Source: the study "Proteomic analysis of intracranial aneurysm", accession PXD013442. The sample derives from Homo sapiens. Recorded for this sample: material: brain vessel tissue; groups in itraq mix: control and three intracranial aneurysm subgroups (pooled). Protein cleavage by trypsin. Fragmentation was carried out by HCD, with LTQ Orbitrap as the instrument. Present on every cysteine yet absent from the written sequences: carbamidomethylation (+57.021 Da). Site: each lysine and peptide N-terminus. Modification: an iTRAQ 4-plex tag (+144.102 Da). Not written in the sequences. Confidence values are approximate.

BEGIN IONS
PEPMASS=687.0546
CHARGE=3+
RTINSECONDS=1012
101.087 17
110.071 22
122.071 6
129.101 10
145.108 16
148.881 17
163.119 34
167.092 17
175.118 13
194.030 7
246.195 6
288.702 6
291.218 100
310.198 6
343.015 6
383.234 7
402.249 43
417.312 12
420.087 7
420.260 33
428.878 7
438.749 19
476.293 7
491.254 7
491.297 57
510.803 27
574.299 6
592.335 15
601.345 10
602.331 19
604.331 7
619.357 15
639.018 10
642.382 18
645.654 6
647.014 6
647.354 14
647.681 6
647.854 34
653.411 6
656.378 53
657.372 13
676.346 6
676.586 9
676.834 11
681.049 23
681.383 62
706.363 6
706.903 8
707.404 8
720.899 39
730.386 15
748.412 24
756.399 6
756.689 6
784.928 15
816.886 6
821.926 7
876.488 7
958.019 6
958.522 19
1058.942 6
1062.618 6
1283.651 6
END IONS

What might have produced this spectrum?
{"KMAEQYKEQAEK": "fairly confident"}

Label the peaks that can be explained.
whole tag (145.108), y1 (291.218), b3++ (310.198), y2-H2O (402.249), b1 (417.312), y2 (420.260), b5++ (438.749), y3 (491.297), y6++ (510.803), y7++ (592.335), y4-H2O (601.345), y4-NH3 (602.331), y4 (619.357), y8-H2O++ (647.354), b7-NH3++ (647.854), b7++ (656.378), precursor-H2O+++ (681.049), precursor-NH3+++ (681.383), b8++ (720.899), y5-H2O (730.386), y5 (748.412), y10++ (756.399), b9++ (784.928), y11++ (821.926), b5 (876.488)

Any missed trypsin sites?
The count is 2, after K1 and K7.

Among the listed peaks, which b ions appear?
b1, b3, b5, b7, b8 and b9.

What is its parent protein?
Myosin-11 (MYH11, P35749), residues 1863 to 1874.

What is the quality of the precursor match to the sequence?
Calc. m/z 687.0495, error +7.4 ppm.